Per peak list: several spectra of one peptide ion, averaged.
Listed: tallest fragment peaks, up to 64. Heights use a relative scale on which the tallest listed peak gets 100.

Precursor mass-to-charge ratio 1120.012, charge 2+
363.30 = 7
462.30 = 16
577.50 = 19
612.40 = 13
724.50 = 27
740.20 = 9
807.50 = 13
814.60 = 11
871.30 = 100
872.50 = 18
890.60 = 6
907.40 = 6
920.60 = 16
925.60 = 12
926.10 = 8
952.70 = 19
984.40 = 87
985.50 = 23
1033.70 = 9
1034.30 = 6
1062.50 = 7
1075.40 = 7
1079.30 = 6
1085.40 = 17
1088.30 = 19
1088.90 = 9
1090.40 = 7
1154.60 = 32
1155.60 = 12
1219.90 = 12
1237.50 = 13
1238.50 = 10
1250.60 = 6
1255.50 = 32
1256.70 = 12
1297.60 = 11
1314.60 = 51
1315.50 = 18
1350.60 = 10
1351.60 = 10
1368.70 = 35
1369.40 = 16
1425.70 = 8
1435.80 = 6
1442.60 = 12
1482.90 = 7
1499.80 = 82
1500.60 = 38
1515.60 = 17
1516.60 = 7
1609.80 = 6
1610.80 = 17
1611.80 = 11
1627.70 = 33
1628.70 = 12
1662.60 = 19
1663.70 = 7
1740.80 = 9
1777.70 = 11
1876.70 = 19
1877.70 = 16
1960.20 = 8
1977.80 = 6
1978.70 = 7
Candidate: DGYYIQGQC(+57.02)GIIM(+15.99)FDVTSR
Confidence: confident
Molecular formula: C97H147N25O32S2; Bond coverage: 16 of 18; Source protein: GTP-binding nuclear protein spi1 (spi1, P28748); Protein positions: 76-94; Organism: Schizosaccharomyces pombe
Ion assignments:
- y3, 363.30
- y4, 462.30
- y5, 577.50
- y6, 724.50
- y7, 871.30
- y8, 984.40
- y10, 1154.60
- y11, 1314.60
- y12, 1442.60
- y13, 1499.80
- y14, 1627.70
- y14++, 814.60
- y15, 1740.80
- y16++, 952.70
- y17++, 1034.30
- y18++, 1062.50
- b5, 612.40
- b6, 740.20
- b8, 925.60
- b9, 1085.40
- b11, 1255.50
- b12, 1368.70
- b13, 1515.60
- b14, 1662.60
- b15, 1777.70
- b16, 1876.70
- b17, 1977.80
- y11-NH3, 1297.60
- y12-NH3, 1425.70
- y14-H2O, 1609.80
- y14-NH3, 1610.80
- b8-H2O, 907.40
- b11-H2O, 1237.50
- b12-H2O, 1350.60
- b12-NH3, 1351.60
- y8 iso1, 985.50
- y10 iso1, 1155.60
- b11 iso1, 1256.70
- y11 iso1, 1315.50
- b13 iso1, 1516.60
- y14-NH3 iso1, 1611.80
- y14 iso1, 1628.70
- b14 iso1, 1663.70
- b16 iso1, 1877.70
- b17 iso1, 1978.70

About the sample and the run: organism=Schizosaccharomyces pombe. For these spectra the fragmentation method was CID. MS2 resolution: low (0.5 m/z tolerance).